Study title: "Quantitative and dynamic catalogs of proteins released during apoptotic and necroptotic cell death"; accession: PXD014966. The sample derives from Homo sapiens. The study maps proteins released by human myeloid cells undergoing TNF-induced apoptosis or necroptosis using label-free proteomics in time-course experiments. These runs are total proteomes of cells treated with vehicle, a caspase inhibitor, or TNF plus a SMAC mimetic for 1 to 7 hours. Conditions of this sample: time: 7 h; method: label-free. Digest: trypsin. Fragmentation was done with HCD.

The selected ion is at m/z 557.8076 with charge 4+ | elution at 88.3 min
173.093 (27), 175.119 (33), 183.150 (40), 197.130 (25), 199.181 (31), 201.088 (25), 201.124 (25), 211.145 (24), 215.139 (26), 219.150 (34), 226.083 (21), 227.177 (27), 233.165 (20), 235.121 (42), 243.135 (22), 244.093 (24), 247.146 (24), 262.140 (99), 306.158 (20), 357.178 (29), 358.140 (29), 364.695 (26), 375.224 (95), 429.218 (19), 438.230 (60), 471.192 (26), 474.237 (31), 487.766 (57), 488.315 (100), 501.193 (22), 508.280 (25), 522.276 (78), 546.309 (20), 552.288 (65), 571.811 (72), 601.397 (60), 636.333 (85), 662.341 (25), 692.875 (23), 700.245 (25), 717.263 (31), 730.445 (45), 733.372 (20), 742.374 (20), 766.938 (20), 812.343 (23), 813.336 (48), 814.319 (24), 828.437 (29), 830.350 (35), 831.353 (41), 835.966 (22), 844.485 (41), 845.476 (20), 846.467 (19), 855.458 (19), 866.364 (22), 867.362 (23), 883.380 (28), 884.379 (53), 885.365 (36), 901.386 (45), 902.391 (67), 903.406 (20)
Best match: APHKPHEVFVELNELLLDK
Match confidence: confident
PTMs: none | Elemental formula: C103H162N26O29 | Error: +0.5 ppm | Bonds covered: 10 of 18 | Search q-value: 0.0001 | Source protein: Anion exchange protein 2 (SLC4A2, P04920) | Protein's organism: Homo sapiens | Neutral mass: 2227.201 Da | Residues the ladder does not order: A1-H3, K4-F9, D18-K19
Fragment annotation: 262.140 y2; 375.224 y3; 488.315 y4; 601.397 y5; 730.445 y6; 844.485 y7; 306.158 b3; 522.276 b9 2+; 571.811 b10 2+; 636.333 b11 2+; 692.875 b12 2+; 357.178 int(ELN)